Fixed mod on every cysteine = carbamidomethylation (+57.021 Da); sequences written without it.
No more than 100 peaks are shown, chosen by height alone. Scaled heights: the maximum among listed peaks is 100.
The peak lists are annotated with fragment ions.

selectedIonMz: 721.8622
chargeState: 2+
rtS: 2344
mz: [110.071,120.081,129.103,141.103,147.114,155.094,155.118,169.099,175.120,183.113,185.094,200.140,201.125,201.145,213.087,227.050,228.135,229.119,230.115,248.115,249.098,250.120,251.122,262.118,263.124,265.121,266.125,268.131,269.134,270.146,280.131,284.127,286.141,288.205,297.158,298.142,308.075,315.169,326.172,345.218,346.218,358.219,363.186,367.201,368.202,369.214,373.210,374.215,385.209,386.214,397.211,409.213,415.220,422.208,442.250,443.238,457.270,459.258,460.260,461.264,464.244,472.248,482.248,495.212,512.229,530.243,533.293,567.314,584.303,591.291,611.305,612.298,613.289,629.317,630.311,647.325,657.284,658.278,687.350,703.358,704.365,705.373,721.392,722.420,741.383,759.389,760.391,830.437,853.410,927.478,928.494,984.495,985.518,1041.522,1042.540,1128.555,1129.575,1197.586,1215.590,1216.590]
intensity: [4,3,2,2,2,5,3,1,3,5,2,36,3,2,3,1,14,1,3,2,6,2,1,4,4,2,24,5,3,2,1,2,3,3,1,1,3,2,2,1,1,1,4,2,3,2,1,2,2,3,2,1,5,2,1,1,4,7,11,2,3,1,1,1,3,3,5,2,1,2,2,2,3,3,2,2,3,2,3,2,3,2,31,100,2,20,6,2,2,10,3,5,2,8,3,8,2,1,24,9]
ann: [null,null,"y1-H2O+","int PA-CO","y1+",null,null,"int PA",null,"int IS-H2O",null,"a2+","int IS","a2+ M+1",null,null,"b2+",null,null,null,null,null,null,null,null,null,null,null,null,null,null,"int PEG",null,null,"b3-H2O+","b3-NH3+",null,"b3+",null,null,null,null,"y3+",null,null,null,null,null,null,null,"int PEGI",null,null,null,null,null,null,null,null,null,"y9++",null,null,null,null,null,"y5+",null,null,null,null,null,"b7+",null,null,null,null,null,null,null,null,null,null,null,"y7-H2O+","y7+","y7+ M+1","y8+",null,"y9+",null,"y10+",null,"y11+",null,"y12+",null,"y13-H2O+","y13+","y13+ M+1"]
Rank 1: NISSGGPAPEGITDK, confident
PTMs: none | Elemental formula: C60H99N17O24 | Calculated monoisotopic mass: 1441.7049 Da | Share of listed intensity explained: 36% | Protein: Phosphoglucomutase-1 (pgm1, Q7SXW7) | Location: 132-146 | Measured neutral mass: 1441.710 Da | Termini: one end was not made by the enzyme

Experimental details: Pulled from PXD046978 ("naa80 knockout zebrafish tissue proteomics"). This sample is of Danio rerio origin. Experimental condition: material: gut; genotype: wild type. Protein digestion was performed with trypsin. The instrument was Orbitrap Exploris 480, and the fragmentation method was HCD.